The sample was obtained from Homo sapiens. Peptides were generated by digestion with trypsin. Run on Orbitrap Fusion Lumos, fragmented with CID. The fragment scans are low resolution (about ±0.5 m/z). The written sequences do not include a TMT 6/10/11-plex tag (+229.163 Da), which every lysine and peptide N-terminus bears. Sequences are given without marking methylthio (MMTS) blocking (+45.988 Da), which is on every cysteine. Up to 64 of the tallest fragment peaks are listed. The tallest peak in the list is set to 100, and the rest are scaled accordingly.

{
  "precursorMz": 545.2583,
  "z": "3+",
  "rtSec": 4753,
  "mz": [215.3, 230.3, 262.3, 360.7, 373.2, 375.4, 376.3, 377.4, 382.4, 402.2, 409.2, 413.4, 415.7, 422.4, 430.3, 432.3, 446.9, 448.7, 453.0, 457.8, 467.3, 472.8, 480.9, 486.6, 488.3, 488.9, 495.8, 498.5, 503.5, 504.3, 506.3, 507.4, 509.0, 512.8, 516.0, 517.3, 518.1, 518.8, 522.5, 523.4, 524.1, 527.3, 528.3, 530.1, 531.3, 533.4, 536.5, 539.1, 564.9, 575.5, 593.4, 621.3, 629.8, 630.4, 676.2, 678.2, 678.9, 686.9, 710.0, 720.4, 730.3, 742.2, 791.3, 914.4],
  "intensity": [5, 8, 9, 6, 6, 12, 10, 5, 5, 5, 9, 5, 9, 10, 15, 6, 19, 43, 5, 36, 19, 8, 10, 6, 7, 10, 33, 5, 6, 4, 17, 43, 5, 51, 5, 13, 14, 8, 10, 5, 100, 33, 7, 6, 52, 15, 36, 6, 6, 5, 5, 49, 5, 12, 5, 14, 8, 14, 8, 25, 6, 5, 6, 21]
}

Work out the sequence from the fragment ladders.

Precursor neutral mass is 1632.753 Da (m/z 545.2583, charge state 3+).

y ladder from the C-terminus, baseline water + proton = 19.018:
y2 262.3: +243.3 = a gap, perhaps D + Q, or E + N, or G + W, or R + S
y3 375.4: +113.1 = L/I
y4 506.3: +130.9 = M
y5 621.3: +115.0 = D
y6 720.4: +99.1 = V
y7 791.3: +70.9 = A
Remainder from the last y ion to MH+: 842.5 = unidentified residues

The b ladder begins at 1.007 (a proton) and is read from the N-terminus:
b2 522.5: +521.5 = a gap, perhaps E + Y, after taking off the terminal +229.16
b3 593.4: +70.9 = A
b4 742.2: +148.8 = C(+45.99)
b6 914.4: +172.2 = a gap, perhaps A + T, or D + G

Across the two ladders, b 742.2 to the complement of y 791.3: 101.3 = T

Combined: <521.5>ACTAVDML<243.3>. These steps give only the mass of each gap. Each L may be isoleucine.

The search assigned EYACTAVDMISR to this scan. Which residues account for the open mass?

(tmt)-EY accounts for the 521.5 gap (calc. 521.269).
SR accounts for the 243.3 gap (calc. 243.133).
The whole peptide comes to 1632.751 Da, against 1632.753 measured.

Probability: 99%
Annotated peaks:
m/z 262.3: y2+
m/z 360.7: y6++
m/z 375.4: y3+
m/z 422.4: b5++
m/z 446.9: y8++
m/z 448.7: b6-H2O++
m/z 457.8: b6++
m/z 488.3: y4-H2O+
m/z 506.3: y4+
m/z 507.4: b7++
m/z 522.5: b2+
m/z 564.9: b8++
m/z 593.4: b3+
m/z 621.3: y5+
m/z 630.4: b9++
m/z 686.9: b10++
m/z 720.4: y6+
m/z 730.3: b11++
m/z 742.2: b4+
m/z 791.3: y7+
m/z 914.4: b6+